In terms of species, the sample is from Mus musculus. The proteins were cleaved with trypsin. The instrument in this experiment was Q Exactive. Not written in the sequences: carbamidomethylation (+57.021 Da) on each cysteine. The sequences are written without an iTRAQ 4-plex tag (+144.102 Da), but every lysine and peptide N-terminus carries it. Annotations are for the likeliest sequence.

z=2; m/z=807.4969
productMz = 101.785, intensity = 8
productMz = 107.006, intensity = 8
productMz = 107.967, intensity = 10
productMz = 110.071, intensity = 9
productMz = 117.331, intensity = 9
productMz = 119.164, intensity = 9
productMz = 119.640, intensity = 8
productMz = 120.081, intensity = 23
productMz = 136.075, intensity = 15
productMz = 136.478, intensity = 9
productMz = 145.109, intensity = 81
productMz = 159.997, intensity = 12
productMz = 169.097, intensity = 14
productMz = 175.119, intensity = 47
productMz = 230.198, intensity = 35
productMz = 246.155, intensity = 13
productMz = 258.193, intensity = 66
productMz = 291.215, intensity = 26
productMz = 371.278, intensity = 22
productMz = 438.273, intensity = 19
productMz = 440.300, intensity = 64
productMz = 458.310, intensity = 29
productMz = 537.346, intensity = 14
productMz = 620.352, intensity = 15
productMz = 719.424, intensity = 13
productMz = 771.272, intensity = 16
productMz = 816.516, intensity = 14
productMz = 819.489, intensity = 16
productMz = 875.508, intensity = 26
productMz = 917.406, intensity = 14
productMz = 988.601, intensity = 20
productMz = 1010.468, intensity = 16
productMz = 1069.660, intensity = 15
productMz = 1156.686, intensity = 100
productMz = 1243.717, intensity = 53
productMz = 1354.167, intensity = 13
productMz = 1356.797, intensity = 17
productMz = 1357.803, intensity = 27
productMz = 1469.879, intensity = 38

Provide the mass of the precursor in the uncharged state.
1612.979 Da, i.e. (m/z − 1.00728) × 2.

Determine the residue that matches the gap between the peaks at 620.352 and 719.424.
The spacing comes out at 99.072. That corresponds to valine (V), residue mass 99.068.

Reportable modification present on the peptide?
Modifications to report: none.

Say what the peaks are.
y(1) +R 175.119
y(2) +A 246.155
y(5) +FLN 620.352
y(6) +V 719.424
y(8) +GV 875.508
y(9) +L 988.601
y(11) +PA 1156.686
y(12) +S 1243.717
y(13) +L 1356.797
b(1) +L 258.193
b(2) +L 371.278
b(3) +S 458.310
b(3)-H2O 440.300
b(4)-H2O 537.346
a(1) 230.198
internal-PA 169.097
internal-PALGV 438.273
imm F 120.081
intact tag 145.109
y(13) iso1 1357.803

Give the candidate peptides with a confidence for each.
* LLSPALGVVFLNAR (prob. 99%)

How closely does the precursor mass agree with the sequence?
Calc. m/z 807.4966, error +0.4 ppm.

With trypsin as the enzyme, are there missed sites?
It has none.